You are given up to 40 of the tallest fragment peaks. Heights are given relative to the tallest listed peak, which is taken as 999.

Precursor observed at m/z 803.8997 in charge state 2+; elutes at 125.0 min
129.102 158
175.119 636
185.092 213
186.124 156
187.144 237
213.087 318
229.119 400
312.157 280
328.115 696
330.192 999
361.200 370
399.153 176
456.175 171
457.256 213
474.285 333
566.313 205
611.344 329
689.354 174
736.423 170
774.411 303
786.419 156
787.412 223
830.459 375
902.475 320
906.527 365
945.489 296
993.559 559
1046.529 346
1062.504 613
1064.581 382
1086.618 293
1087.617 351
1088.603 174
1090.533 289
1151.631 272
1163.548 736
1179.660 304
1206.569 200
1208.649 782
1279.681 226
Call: DPDAGSASGLAVFLMR
P(correct): 99%
Mods: none; Formula: C69H111N19O23S; Mass error: +1.7 ppm; Intensity explained: 36%; Cleavages seen: 9 of 15; Source protein: Conserved protein (Rv3040c, O53287); Protein positions: 25-40; Measured neutral mass: 1605.785 Da
Ions assigned:
y_12 1208.649
b_3 328.115
y_1 175.119
y_9 993.559
y_8 906.527
b_2 213.087
y_11 1151.631
y_13 1279.681
a_2 185.092
y_4 566.313
b_4 399.153
y_14-NH3 2+ 689.354
b_5 456.175
y_6 736.423
Apparently also in the isolation window: IDTLTC[+57.0215]QYHLWR/2 at m/z 803.40, with b_2 229.119, y_2 361.200, y_3 474.285, y_4 611.344, y_5 774.411, y_7 1062.504, y_8 1163.548

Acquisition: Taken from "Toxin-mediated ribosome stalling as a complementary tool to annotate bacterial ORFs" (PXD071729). Organism(s): Mycobacterium tuberculosis H37Rv. The proteins were cleaved with trypsin. Tandem mass spectra were obtained on Orbitrap Eclipse.